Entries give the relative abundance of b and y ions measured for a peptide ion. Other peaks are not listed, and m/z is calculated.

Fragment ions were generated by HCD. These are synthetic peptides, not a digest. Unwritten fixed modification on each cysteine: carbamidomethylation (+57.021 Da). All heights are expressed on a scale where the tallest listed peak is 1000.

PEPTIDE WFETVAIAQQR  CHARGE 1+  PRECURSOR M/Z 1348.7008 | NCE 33
(175.119 860) "y1"
(303.178 280) "y2"
(334.155 460) "b2"
(431.236 210) "y3"
(463.198 560) "b3"
(502.273 430) "y4"
(564.245 440) "b4"
(615.357 230) "y5"
(663.314 260) "b5"
(686.394 290) "y6"
(734.351 440) "b6"
(785.463 180) "y7"
(847.435 260) "b7"
(886.510 1000) "y8"
(1015.553 110) "y9"
(1162.621 100) "y10"
(1174.589 80) "b10"

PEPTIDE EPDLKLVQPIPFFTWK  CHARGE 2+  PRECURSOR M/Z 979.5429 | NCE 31
(147.113 90) "y1"
(227.103 10) "b2"
(333.192 220) "y2"
(342.130 60) "b3"
(434.240 210) "y3"
(455.214 80) "b4"
(581.308 130) "y4"
(582.316 40) "y9++"
(583.309 100) "b5"
(696.393 270) "b6"
(728.377 20) "y5"
(752.440 100) "y12++"
(795.461 230) "b7"
(808.982 120) "y13++"
(825.429 1000) "y6"
(866.495 20) "y14++"
(906.490 100) "b15++"
(915.022 90) "y15++"
(923.520 160) "b8"
(938.513 50) "y7"
(1035.566 790) "y8"
(1133.656 130) "b10"
(1163.625 180) "y9"
(1262.693 350) "y10"
(1375.777 330) "y11"
(1377.778 80) "b12"
(1503.872 70) "y12"
(1524.846 20) "b13"

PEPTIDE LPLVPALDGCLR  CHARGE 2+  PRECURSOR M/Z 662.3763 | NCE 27
(211.144 160) "b2"
(324.228 240) "b3"
(423.297 260) "b4"
(451.232 100) "y8++"
(500.766 30) "y9++"
(505.255 50) "y4"
(605.834 70) "y11++"
(620.282 20) "y5"
(733.366 20) "y6"
(804.403 20) "y7"
(901.456 1000) "y8"
(1000.524 70) "y9"
(1113.609 50) "y10"

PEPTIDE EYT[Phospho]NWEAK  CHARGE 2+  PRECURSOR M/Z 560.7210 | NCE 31
(147.113 510) "y1"
(218.150 1000) "y2"
(293.113 50) "b2"
(324.161 20) "y5++"
(347.193 380) "y3"
(474.127 20) "b3"
(533.272 710) "y4"
(647.315 420) "y5"
(828.329 40) "y6"

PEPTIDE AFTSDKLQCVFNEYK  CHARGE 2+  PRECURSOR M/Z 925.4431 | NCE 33
(147.113 420) "y1"
(219.113 730) "b2"
(310.176 1000) "y2"
(320.160 330) "b3"
(439.219 230) "y3"
(522.219 170) "b5"
(526.247 100) "b9++"
(553.262 490) "y4"
(575.782 40) "b10++"
(664.837 210) "y10++"
(700.330 660) "y5"
(722.350 80) "y11++"
(763.398 440) "b7"
(765.867 160) "y12++"
(770.859 120) "b13++"
(799.398 270) "y6"
(816.390 330) "y13++"
(889.925 100) "y14++"
(891.457 270) "b8"
(959.429 550) "y7"
(1051.488 160) "b9"
(1087.488 490) "y8"
(1150.556 200) "b10"
(1200.572 590) "y9"
(1297.625 100) "b11"
(1328.667 200) "y10"
(1411.667 60) "b12"
(1443.694 110) "y11"
(1530.726 130) "y12"
(1540.710 60) "b13"
(1631.773 90) "y13"

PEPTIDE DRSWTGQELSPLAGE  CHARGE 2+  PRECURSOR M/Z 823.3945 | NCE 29
(148.060 220) "y1"
(205.082 230) "y2"
(272.135 40) "b2"
(276.119 240) "y3"
(359.167 30) "b3"
(389.203 40) "y4"
(416.191 20) "b7++"
(480.712 90) "b8++"
(486.256 1000) "y5"
(537.254 50) "b9++"
(545.247 80) "b4"
(573.288 250) "y6"
(580.770 140) "b10++"
(629.297 220) "b11++"
(646.294 110) "b5"
(685.839 70) "b12++"
(703.316 50) "b6"
(721.357 60) "b13++"
(749.868 20) "b14++"
(815.415 20) "y8"
(831.374 150) "b7"
(960.417 250) "b8"
(1073.501 350) "b9"
(1160.533 850) "b10"
(1370.670 120) "b12"
(1441.707 30) "b13"

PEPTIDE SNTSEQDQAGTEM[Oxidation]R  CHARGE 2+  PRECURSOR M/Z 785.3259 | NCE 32
(175.119 160) "y1"
(202.082 800) "b2"
(303.130 420) "b3"
(322.154 280) "y2"
(390.162 80) "b4"
(451.197 230) "y3"
(519.205 100) "b5"
(526.227 40) "y9++"
(552.245 190) "y4"
(590.749 20) "y10++"
(609.266 1000) "y5"
(634.265 20) "y11++"
(647.263 50) "b6"
(680.303 660) "y6"
(684.788 50) "y12++"
(762.290 60) "b7"
(808.362 370) "y7"
(890.349 20) "b8"
(923.389 510) "y8"
(961.386 30) "b9"
(1018.407 10) "b10"
(1051.447 410) "y9"
(1180.490 240) "y10"
(1267.522 260) "y11"
(1368.570 80) "y12"

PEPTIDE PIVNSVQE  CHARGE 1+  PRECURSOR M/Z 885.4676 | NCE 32
(211.144 1000) "b2"
(276.119 480) "y2"
(310.213 890) "b3"
(424.255 460) "b4"
(511.287 840) "b5"
(610.356 290) "b6"